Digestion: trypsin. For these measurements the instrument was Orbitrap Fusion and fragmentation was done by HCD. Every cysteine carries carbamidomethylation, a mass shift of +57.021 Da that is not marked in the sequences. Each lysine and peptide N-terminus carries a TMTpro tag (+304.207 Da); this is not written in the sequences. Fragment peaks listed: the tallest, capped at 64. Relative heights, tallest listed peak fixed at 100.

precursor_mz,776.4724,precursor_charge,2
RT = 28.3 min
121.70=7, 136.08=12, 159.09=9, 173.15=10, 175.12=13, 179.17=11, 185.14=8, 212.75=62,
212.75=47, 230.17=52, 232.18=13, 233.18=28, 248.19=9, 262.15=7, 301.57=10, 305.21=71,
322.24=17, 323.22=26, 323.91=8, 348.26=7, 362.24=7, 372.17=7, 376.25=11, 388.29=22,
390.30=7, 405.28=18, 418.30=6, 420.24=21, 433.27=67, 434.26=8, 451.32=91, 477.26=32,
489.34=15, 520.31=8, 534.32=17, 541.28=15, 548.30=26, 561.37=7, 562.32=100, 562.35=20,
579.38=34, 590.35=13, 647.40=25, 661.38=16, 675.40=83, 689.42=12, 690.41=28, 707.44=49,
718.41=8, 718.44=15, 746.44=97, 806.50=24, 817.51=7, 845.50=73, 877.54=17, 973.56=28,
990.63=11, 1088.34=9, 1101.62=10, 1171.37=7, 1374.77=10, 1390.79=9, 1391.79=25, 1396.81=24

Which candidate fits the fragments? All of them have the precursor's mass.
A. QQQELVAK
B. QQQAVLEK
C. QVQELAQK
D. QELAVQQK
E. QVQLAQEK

Chosen: D (QELAVQQK).

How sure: 99%
Ion assignments: 305.21 intact tag, 405.28 a1, 433.27 b1, 451.32 y1, 534.32 a2, 561.37 y2-H2O, 562.32 b2, 562.35 y2-NH3, 579.38 y2, 647.40 a3, 675.40 b3, 689.42 y3-H2O, 690.41 y3-NH3, 707.44 y3, 718.44 a4, 746.44 b4, 806.50 y4, 817.51 a5, 845.50 b5, 877.54 y5, 973.56 b6, 990.63 y6, 1101.62 b7